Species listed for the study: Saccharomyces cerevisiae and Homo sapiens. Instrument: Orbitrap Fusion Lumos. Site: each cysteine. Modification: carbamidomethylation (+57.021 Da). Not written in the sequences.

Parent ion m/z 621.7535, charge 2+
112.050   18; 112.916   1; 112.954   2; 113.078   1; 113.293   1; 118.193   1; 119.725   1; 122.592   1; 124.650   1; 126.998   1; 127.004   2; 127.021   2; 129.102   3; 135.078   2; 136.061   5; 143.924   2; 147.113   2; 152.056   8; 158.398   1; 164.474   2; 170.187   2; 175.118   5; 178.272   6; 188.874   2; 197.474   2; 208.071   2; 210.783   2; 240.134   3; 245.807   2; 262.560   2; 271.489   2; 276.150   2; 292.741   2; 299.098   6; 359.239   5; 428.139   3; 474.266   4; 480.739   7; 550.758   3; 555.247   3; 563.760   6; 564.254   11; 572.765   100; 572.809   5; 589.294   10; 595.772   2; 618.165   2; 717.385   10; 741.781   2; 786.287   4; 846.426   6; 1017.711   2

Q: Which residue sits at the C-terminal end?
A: Arginine, R.

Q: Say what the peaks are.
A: 175.118 [y1]; 299.098 [b3-H3PO4]; 359.239 [y3]; 428.139 [b4-H3PO4]; 474.266 [y4]; 480.739 [y8++]; 572.765 [precursor-H3PO4++]; 589.294 [y5]; 717.385 [y6]; 786.287 [b7-H3PO4]; 846.426 [y7]

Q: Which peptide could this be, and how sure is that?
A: S(ph)DNEKDDAIR [99%]

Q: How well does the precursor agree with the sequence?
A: Referenced to the computed m/z of 621.7535, the error is -0.1 ppm.

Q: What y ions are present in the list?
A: y1, y3, y4, y5, y6, y7 and y8.

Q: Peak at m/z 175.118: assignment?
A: m/z: 175.118 | Ion: y1 | Description: the last residue (R), charge 1+

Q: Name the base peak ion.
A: m/z 572.765 is identified as precursor-H3PO4++, representing the whole peptide after loss of phosphoric acid.